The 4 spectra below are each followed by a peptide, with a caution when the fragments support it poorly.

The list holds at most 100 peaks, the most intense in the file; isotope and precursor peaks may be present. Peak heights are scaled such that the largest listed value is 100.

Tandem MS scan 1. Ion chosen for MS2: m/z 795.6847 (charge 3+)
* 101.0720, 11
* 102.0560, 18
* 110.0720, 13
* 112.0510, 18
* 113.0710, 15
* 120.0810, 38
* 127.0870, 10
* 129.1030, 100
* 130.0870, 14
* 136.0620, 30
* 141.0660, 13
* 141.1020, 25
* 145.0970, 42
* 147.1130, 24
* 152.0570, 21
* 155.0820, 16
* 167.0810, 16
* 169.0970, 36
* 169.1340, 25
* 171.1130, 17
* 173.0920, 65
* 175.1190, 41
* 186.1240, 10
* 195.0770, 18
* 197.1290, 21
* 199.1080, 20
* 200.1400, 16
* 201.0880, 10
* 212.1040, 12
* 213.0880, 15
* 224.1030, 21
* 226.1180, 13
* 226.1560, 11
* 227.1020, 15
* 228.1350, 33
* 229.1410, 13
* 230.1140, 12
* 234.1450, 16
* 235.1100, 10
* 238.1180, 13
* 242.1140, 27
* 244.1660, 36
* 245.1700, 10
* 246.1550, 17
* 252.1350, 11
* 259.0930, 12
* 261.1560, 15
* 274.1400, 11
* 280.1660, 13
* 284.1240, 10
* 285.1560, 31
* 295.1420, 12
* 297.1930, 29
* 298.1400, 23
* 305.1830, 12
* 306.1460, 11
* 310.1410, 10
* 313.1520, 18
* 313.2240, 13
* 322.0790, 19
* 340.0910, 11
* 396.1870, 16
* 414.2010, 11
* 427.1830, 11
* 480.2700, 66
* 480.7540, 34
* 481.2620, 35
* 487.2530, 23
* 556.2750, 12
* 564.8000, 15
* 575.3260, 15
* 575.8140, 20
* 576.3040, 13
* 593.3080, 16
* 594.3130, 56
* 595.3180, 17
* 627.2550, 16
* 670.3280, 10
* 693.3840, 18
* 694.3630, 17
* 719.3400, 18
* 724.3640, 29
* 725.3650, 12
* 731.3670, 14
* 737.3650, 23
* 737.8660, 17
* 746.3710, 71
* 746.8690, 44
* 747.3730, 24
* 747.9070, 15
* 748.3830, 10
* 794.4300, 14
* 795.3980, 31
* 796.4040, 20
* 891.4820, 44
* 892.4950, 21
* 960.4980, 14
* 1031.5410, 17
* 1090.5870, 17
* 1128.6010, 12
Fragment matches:
175.12 y1
246.16 y2
480.27 y4
594.31 y5
693.38 y6
891.48 y8
340.09 b3
960.50 y9-98
480.75 y9-98^2+
1031.54 y10-98
1128.60 y11-98
564.80 y11-98^2+
593.31 y12-98^2+
141.07 b2-98
242.11 b3-98
322.08 b3-18
313.15 b4-98
414.20 b5-98
719.34 b8-98
226.12 GPA internal
274.14 TAT internal
285.16 IGN internal
306.15 SFA internal
110.07 imm H
120.08 imm F
595.32 y5 M+1
Peptide matches:
1. S(+79.97)ATATSFAIGNGPAS(+79.97)PTVNPHAR via the M+1 peak (prob. 0.90)

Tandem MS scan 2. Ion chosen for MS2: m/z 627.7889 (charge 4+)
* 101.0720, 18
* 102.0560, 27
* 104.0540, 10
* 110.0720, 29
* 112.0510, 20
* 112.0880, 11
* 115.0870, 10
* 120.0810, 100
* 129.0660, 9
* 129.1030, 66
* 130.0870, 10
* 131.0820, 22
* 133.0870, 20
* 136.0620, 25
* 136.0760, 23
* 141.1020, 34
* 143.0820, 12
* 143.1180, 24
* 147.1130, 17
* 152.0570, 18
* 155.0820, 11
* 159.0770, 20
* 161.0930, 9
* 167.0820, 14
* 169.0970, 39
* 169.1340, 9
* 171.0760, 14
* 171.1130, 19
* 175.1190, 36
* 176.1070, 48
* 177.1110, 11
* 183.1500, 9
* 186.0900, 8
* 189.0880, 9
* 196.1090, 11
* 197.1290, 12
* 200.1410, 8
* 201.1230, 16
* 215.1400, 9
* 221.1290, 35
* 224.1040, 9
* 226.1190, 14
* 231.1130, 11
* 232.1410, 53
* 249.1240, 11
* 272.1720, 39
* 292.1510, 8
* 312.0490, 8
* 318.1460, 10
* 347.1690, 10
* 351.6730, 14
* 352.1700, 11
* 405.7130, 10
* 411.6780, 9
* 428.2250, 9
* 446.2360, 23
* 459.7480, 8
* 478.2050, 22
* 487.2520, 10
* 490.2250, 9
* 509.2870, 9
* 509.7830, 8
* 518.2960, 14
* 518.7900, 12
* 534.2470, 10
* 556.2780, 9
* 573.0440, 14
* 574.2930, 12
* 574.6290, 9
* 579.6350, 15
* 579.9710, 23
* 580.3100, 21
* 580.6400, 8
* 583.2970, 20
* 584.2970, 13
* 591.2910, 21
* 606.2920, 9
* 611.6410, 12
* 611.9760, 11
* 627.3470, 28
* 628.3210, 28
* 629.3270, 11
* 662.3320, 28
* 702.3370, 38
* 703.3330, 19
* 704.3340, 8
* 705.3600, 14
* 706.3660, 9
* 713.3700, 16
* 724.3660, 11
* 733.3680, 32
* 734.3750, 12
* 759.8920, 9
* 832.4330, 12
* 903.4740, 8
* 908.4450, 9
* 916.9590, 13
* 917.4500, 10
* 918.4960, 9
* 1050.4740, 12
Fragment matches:
175.12 y1
272.17 y2
446.24 y4
583.30 y5
292.15 y5^2+
405.71 y7^2+
916.96 y18^2+
611.64 y18^3+
249.12 b2
428.23 y4-18
908.45 y18-17^2+
231.11 b2-18
318.15 b3-18
221.13 a2
226.12 PGA internal
110.07 imm H
112.09 imm R-17
120.08 imm F
584.30 y5 M+1
611.98 y18^3+ M+1
Peptide matches:
1. FTSAST(+79.97)PPRPGASADSSNLHSSPR via the M+1 peak (prob. 0.40)
2. FTS(+79.97)ASTPPRPGASADSSNLHSSPR via the M+1 peak (prob. 0.25)
3. FTSAS(+79.97)TPPRPGASADSSNLHSSPR via the M+1 peak (prob. 0.15)

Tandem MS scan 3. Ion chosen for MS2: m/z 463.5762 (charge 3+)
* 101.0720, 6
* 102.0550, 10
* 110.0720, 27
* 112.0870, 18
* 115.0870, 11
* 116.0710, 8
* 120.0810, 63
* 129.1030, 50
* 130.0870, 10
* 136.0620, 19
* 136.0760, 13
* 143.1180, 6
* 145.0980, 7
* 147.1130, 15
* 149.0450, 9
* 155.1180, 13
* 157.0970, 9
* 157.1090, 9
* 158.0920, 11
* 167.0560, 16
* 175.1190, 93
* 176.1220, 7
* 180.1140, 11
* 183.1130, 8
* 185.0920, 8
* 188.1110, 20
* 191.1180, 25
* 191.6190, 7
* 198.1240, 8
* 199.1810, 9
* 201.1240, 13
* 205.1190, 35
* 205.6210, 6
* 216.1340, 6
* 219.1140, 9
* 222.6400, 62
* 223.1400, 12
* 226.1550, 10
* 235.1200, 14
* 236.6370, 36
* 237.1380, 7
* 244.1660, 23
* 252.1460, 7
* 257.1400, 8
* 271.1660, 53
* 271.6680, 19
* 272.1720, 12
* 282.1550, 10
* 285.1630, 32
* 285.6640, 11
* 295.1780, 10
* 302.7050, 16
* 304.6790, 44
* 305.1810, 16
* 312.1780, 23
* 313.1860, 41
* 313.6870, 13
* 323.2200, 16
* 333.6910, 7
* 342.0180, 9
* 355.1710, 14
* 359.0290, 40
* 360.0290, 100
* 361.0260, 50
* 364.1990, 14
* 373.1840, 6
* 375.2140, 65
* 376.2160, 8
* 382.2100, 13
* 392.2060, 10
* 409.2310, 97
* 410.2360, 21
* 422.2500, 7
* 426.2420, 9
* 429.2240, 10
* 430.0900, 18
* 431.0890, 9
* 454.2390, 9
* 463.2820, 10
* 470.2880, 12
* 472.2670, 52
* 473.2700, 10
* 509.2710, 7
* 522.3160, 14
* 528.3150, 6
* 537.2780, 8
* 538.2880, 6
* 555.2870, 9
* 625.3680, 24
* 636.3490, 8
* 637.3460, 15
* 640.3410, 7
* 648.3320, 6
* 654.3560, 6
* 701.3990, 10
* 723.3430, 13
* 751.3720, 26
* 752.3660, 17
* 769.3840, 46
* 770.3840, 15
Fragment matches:
147.11 y1
244.17 y2
723.34 y6
219.11 b2
375.21 b3
188.11 b3^2+
472.27 b4
236.64 b4^2+
285.16 b5^2+
333.69 b6^2+
129.10 y1-18
130.09 y1-17
226.16 y2-18
313.19 y3-98
157.10 y3-98^2+
528.32 y5-98
625.37 y6-98
191.12 a2
112.09 imm R-17
120.08 imm F
237.14 b4^2+ M+1
285.66 b5^2+ M+1
376.22 b3 M+1
473.27 b4 M+1
Peptide matches:
1. AFRPPPPSKS(+79.97)PK (prob. 0.95)

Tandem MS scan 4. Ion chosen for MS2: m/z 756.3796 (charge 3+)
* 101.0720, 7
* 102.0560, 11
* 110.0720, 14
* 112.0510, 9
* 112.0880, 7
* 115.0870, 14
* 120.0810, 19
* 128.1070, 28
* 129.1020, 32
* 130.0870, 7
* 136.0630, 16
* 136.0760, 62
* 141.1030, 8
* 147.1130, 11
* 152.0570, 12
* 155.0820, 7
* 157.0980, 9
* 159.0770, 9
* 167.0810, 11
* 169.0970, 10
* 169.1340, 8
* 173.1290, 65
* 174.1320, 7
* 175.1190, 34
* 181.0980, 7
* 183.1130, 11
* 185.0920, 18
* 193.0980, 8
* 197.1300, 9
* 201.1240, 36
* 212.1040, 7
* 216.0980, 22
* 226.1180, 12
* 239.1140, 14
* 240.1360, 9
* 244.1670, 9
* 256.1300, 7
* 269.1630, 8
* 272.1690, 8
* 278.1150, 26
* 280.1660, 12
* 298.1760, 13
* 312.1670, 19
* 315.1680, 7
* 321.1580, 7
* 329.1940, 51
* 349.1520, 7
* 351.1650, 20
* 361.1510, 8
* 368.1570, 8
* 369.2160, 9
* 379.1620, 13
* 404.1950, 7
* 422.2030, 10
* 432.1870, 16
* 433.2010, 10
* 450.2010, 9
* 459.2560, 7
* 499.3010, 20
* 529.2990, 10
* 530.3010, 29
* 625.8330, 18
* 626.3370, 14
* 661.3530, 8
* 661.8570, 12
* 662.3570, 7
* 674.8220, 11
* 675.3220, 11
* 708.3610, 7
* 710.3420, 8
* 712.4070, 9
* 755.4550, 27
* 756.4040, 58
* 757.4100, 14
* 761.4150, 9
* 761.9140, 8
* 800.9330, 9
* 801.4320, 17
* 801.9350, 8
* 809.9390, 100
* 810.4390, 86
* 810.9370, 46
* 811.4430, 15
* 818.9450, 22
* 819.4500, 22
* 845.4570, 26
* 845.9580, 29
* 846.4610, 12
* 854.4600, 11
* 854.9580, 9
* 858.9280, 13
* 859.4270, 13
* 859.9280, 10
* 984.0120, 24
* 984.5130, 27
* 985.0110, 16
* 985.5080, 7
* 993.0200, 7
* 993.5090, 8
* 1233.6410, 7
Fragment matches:
175.12 y1
329.19 y3
499.30 y5
712.41 y7
674.82 y12^2+
710.34 y13^2+
858.93 y16^2+
201.12 b2
315.17 b4
312.17 y3-17
625.83 y12-98^2+
661.35 y13-98^2+
761.42 y15-98^2+
809.94 y16-98^2+
845.46 y17-98^2+
984.01 y20-98^2+
183.11 b2-18
240.14 b3-18
173.13 a2
129.10 VG-28 internal
141.10 AP-28 internal
155.08 PG internal
157.10 VG internal
159.08 TG internal
167.08 PS-18 internal
169.10 AP internal
185.09 PS internal
216.10 TGG internal
256.13 APS internal
278.12 GGY internal
280.17 PSI-18 internal
298.18 PSI internal
349.15 GGYA internal
369.22 APSI internal
379.16 TGGY internal
102.06 imm E
112.09 imm R-17
136.08 imm Y
174.13 a2 M+1
626.34 y12-98^2+ M+1
661.86 y13-98^2+ M+1
662.36 y13-98^2+ M+2
675.32 y12^2+ M+1
761.91 y15-98^2+ M+1
810.44 y16-98^2+ M+1
810.94 y16-98^2+ M+2
811.44 y16-98^2+ M+3
845.96 y17-98^2+ M+1
846.46 y17-98^2+ M+2
859.43 y16^2+ M+1
859.93 y16^2+ M+2
984.51 y20-98^2+ M+1
985.01 y20-98^2+ M+2
985.51 y20-98^2+ M+3
Peptide matches:
1. VTGGYAPSIAPSERS(+79.97)NVGLPGR via the M+2 peak (prob. 0.65)
2. VTGGYAPSIAPS(+79.97)ERSNVGLPGR via the M+2 peak (prob. 0.20)

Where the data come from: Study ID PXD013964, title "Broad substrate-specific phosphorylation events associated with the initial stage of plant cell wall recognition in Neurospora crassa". Taxon: Neurospora crassa. Mycelia lysed, reduced, alkylated, trypsin digested, C18 desalted; 200 µg peptides enriched for phosphopeptides by Fe3+-NTA IMAC; label-free LC-MS/MS on Q Exactive (HF) for global and phospho-proteome. Proteins were subjected to digestion with trypsin.